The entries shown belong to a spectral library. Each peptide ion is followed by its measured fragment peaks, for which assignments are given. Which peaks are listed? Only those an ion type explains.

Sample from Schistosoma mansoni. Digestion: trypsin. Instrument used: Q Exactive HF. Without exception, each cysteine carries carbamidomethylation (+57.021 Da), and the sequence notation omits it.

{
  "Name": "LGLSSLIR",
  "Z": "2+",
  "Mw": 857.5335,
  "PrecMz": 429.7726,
  "peaks": {"143.118": [10, "a2"], "171.112": [10, "b2"], "175.119": [11, "y1"], "288.202": [9, "y2"], "401.287": [12, "y3"], "488.317": [8, "y4"], "575.350": [46, "y5"], "688.436": [17, "y6"], "745.455": [100, "y7"]}
}
Confidence in the match: confident, 99%